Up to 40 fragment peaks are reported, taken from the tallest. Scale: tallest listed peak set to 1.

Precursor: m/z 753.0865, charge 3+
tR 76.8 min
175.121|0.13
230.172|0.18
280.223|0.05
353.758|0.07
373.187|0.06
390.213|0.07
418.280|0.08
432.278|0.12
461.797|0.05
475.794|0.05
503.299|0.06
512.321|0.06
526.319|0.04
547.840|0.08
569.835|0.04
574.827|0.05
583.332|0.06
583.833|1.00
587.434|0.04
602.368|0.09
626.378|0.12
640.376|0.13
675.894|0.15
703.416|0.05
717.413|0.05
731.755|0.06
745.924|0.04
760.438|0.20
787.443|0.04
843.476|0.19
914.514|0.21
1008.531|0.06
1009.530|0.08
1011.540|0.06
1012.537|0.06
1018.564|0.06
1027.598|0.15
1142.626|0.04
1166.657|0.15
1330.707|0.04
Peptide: (+229.16)-K(+229.16)FESTDIAM(+15.99)GTVISQR, secure, 99%
Chemical formula: C92[13C]8H167N23[15N]2O31S
Calculated monoisotopic mass: 2256.2190 Da
Error: +8.3 ppm
Intensity explained: 76%
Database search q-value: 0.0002
Taxon: Desulfitobacterium hafniense
Stretches of unproven order: F2-E3, S14-Q15
Peak labels: 583.833 [b6^2]; 914.514 [y9-64]; 760.438 [y7]; 843.476 [y8-64]; 230.172 [whole tag]; 1027.598 [y10-64]; 675.894 [b8^2]; 1166.657 [b6]; 640.376 [b7^2]; 175.121 [y1]; 432.278 [b3^2]; 602.368 [y5]; 390.213 [y3]; 503.299 [y4]; 373.187 [y3-17]; 731.755 [prec-64^3]; 574.827 [b6-18^2]; 475.794 [b4^2]; 703.416 [y6]; 1330.707 [y13-64]; 526.319 [b5^2]; 1142.626 [y11-64]; 587.434 [b1]

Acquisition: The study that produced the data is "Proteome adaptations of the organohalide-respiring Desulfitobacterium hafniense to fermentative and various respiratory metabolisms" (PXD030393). The biological material was derived from Desulfitobacterium hafniense DCB-2. The sample: strain: DCB-2; material: cells; extract: OFF-Gel peptide fraction; fraction: 07. Proteolysis: trypsin. Mass spectrometer Orbitrap Fusion Lumos, fragmentation HCD.